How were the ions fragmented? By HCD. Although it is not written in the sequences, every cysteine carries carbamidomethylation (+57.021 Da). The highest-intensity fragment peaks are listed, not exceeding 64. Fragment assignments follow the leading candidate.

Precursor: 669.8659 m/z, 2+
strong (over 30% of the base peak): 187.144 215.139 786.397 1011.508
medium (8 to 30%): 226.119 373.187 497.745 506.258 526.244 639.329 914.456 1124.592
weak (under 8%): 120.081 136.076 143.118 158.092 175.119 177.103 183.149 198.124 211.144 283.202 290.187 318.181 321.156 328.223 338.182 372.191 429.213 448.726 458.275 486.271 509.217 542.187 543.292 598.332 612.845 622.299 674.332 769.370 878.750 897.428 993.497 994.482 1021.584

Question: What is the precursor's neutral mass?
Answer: Result 1337.717 Da; calc: (m/z − 1.00728) × 2.

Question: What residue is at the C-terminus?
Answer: Arginine (R)

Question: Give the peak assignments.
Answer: 175.119: y1, 338.182: y2, 526.244: y4, 639.329: y5, 786.397: y6, 914.456: y7, 1011.508: y8, 506.258: y8++, 1124.592: y9, 215.139: b2, 328.223: b3, 158.092: y1-NH3, 321.156: y2-NH3, 509.217: y4-NH3, 622.299: y5-NH3, 769.370: y6-NH3, 897.428: y7-NH3, 994.482: y8-NH3, 497.745: y8-NH3++, 187.144: a2, 183.149: internal-LP-CO, 198.124: internal-PQ-CO, 211.144: internal-LP, 226.119: internal-PQ, 318.181: internal-FLG, 373.187: internal-PQF, 486.271: internal-LPQF, 543.292: internal-PQFLG, 674.332: internal-PQFLGM, 120.081: imm. F, 136.076: imm. Y

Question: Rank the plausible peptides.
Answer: TLLPQFLGMYR (99%)

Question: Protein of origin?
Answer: Phosphatidylinositol 5-phosphate 4-kinase type-2 alpha (PIP4K2A, P48426), residues 173 to 183 (other genes whose proteins hold it: 2).

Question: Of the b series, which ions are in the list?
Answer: b2 and b3.

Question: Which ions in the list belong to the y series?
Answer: y1, y2, y4, y5, y6, y7, y8 and y9.